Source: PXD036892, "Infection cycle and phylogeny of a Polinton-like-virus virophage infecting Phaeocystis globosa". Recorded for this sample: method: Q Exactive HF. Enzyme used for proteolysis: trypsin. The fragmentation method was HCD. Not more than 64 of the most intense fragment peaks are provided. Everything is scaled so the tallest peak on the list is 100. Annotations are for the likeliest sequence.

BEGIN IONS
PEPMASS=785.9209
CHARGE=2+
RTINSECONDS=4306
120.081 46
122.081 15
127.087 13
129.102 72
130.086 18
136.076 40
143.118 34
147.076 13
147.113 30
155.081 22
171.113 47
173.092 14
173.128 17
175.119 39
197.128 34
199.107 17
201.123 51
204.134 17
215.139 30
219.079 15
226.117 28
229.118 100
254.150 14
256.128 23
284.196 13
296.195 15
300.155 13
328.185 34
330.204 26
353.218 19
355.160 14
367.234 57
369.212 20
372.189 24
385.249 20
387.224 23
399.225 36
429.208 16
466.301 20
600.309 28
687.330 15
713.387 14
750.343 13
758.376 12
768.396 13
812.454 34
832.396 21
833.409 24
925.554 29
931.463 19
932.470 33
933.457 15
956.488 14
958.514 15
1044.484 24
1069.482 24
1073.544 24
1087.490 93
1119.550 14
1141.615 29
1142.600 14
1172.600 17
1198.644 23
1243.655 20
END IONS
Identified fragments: 330.204 (y3), 387.224 (y4), 958.514 (y10), 1073.544 (y11), 1172.600 (y12), 1243.655 (y13), 229.118 (b2), 328.185 (b3), 399.225 (b4), 215.139 (y2-18), 369.212 (y4-18), 201.123 (a2), 254.150 (int(VGP)), 256.128 (int(GPT)), 300.155 (int(EVA))
Putative IDs:
1. VEVAVDSKAEGVGPTL [90%]
Mods: none; Calculated mass: 1569.8250 Da; Error: +1.4 ppm; Bonds covered: 7 of 15; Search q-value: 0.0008; Source protein: Small ribosomal subunit protein eS1 (PANT1444_LOCUS15629, A0A7S0HQA3)